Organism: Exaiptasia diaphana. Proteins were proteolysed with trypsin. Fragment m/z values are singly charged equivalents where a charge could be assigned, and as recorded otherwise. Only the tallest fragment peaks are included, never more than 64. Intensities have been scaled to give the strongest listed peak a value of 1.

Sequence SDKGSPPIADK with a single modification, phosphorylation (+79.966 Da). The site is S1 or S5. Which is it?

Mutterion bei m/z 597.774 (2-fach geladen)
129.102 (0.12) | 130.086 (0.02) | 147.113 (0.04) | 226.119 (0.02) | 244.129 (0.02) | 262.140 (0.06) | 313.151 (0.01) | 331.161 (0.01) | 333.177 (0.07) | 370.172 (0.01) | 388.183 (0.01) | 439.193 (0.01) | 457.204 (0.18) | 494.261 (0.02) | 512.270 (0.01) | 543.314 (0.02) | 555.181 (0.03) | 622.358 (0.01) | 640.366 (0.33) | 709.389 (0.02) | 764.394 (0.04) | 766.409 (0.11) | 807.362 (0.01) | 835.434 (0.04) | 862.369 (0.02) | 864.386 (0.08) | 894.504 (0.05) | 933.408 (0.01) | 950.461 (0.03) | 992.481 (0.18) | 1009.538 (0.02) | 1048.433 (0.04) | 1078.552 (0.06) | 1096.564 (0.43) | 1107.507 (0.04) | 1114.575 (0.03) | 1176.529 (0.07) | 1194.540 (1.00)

Compatible with y8 at 864.386, y9 at 992.481 and y10 at 1107.507: S5. Not compatible: S1. The answer is S5, corresponding to SDKGS[+79.9663]PPIADK.

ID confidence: confident
Assigned peaks:
- y1-H2O, 129.102
- y1-NH3, 130.086
- y1, 147.113
- y2-H2O, 244.129
- y2, 262.140
- b3-H2O, 313.151
- b3, 331.161
- y3, 333.177
- b4-H2O, 370.172
- b4, 388.183
- b5-H3PO4, 457.204
- int(PPIAD), 494.261
- y5, 543.314
- b5, 555.181
- y6-H2O, 622.358
- y6, 640.366
- y7-H3PO4, 709.389
- b8-H3PO4, 764.394
- y8-H3PO4, 766.409
- y7, 807.362
- b9-H3PO4, 835.434
- b8, 862.369
- y8, 864.386
- y9-H3PO4, 894.504
- b9, 933.408
- b10-H3PO4, 950.461
- y9, 992.481
- y10-H3PO4, 1009.538
- b10, 1048.433
- y10, 1107.507
- p, 1194.540